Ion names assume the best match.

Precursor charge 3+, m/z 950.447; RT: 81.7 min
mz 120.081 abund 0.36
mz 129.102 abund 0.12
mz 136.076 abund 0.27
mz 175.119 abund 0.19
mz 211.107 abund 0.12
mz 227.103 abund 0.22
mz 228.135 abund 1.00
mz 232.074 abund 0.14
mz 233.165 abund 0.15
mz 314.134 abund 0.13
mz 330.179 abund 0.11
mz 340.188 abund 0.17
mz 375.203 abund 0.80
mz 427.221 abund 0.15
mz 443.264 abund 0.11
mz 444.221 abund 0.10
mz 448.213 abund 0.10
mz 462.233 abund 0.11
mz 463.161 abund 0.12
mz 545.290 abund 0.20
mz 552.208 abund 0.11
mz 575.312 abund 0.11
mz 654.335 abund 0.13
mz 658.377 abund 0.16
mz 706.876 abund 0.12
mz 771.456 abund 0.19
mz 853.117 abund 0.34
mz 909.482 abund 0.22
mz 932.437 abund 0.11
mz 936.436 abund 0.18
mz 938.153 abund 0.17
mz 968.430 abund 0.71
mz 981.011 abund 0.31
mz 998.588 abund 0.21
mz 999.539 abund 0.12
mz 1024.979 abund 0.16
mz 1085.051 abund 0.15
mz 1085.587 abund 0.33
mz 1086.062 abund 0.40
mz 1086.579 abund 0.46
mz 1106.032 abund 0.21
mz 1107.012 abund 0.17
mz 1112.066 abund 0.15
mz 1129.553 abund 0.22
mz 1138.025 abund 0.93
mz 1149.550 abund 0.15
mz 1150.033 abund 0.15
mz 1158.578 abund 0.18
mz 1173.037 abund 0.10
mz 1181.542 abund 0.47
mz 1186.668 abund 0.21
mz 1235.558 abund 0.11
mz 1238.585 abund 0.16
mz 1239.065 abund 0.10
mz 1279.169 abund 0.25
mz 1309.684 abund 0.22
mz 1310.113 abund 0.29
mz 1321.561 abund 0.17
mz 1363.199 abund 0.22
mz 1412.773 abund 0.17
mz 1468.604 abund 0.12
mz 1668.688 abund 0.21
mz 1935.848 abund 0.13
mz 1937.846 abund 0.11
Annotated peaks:
175.119  y1 +R
448.213  y4 +SAD
1321.561  y12
1468.604  y13 +F
1668.688  y15 +AE
1935.848  y18 +PAV
968.430  y18²⁺
1024.979  y19²⁺ +L
1138.025  y21²⁺ +PE
1181.542  y22²⁺ +S
228.135  b2 +LN
375.203  b3 +F
575.312  b5 +LS
936.436  y18-CH4SO²⁺
1173.037  y22-NH3²⁺
211.107  b2-NH3
314.134  internal-SPE
340.188  internal-PEL
427.221  internal-LSPE
462.233  internal-NFLS
120.081  imm. F
Peptide call: LNFLSPELPAVAEFSTNETM[Oxidation]GHSADR, 40%
Precursor neutral mass: 2848.319 Da

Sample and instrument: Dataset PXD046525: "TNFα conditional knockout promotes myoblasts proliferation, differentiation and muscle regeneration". The sample analysed here came from Mus musculus. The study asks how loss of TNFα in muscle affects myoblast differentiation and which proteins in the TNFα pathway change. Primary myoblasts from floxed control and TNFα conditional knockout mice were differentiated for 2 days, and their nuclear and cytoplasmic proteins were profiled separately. Experimental condition: material: primary myoblasts; genotype: floxed control (Tnf flox); time: 2 days differentiation; extract: nuclear protein fraction. Enzyme used for proteolysis: trypsin. Tandem mass spectra were obtained on Orbitrap Exploris 480 by means of HCD fragmentation.